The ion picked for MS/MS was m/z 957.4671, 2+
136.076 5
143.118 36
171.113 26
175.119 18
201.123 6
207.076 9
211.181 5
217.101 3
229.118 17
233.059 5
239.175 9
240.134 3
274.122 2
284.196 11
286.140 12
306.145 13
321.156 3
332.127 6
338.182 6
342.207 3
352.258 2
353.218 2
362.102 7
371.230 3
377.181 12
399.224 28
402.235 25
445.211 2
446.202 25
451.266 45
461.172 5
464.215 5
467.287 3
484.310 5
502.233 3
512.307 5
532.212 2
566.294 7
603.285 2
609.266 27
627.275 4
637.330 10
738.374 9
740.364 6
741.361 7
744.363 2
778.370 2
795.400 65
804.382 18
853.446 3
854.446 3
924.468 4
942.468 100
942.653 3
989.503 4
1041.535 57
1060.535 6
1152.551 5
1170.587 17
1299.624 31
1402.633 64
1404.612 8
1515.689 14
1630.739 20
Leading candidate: GLLDLCEEVFGTADLYR, 99%
PTMs: none
Molecular formula: C85H132N20O28S
Calculated mass: 1912.9241 Da
Share of listed intensity explained: 74%
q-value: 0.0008
From protein: DnaJ homolog subfamily C member 9 (DNAJC9, Q8WXX5)
Location: 2-18
Residues the ladder does not order: G1-L2
Fragment assignments: imm(Y) at 136.08, a2 at 143.12, b2 at 171.11, y1 at 175.12, LD-CO internal at 201.12, LC internal at 217.10, LD internal at 229.12, CE internal at 233.06, b3 at 284.20, FGT internal at 306.15, y2-NH3 at 321.16, DLC internal at 332.13, y2 at 338.18, CEE internal at 362.10, a4 at 371.23, FGTA internal at 377.18, b4 at 399.22, LDLC internal at 445.21, y3 at 451.27, DLCE internal at 461.17, a5 at 484.31, b5 at 512.31, y4 at 566.29, y5 at 637.33, y6 at 738.37, b7 at 744.36, y7-NH3 at 778.37, y7 at 795.40, y8 at 942.47, y9 at 1041.54, y10 at 1170.59, y11 at 1299.62, y12 at 1402.63, y14 at 1630.74

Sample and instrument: Material from Homo sapiens was analysed. Recorded for this sample: strain: MCF7; material: whole cell lysate; extract: affinity pull-down on immobilised UNC0965 (biotinylated UNC0638). The proteins had been digested by trypsin. Instrument: Q Exactive. Fragment m/z values are singly charged equivalents where a charge could be assigned, and as recorded otherwise.